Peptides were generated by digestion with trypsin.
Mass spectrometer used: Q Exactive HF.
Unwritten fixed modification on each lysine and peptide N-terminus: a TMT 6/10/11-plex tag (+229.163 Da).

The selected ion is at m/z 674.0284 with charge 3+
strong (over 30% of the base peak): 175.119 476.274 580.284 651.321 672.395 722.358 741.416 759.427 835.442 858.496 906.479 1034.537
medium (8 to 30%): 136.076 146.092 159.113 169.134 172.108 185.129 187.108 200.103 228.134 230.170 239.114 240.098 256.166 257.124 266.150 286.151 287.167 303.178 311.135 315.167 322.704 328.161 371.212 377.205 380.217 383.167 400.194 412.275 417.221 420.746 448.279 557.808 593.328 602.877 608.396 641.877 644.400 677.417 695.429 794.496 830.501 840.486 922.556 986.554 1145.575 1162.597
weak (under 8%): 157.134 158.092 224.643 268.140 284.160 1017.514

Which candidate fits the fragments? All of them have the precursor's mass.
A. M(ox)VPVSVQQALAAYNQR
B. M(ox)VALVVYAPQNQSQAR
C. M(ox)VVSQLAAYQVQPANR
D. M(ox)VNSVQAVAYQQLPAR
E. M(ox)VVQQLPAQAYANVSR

The peptide is M(ox)VPVSVQQALAAYNQR (A).

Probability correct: 0.99
Explained peaks: 175.12 = y1; 303.18 = y2; 417.22 = y3; 580.28 = y4; 651.32 = y5; 722.36 = y6; 835.44 = y7; 906.48 = y8; 1034.54 = y9; 1162.60 = y10; 377.21 = b1; 476.27 = b2; 672.40 = b4; 759.43 = b5; 858.50 = b6; 986.55 = b7; 158.09 = y1-NH3; 286.15 = y2-NH3; 400.19 = y3-NH3; 1017.51 = y9-NH3; 1145.58 = y10-NH3; 412.28 = b2-CH4SO; 608.40 = b4-CH4SO; 695.43 = b5-CH4SO; 741.42 = b5-H2O; 794.50 = b6-CH4SO; 840.49 = b6-H2O; 922.56 = b7-CH4SO; 448.28 = a2; 644.40 = a4; 830.50 = a6; 157.13 = internal AL-CO; 159.11 = internal VS-CO; 172.11 = internal QA-CO; 185.13 = internal AL; 187.11 = internal VS; 200.10 = internal QA; 228.13 = internal VQ; 256.17 = internal ALA; 257.12 = internal QQ; 266.15 = internal PVS-H2O; 284.16 = internal PVS; 315.17 = internal SVQ; 328.16 = internal QQA; 136.08 = Y immonium; 230.17 = intact tag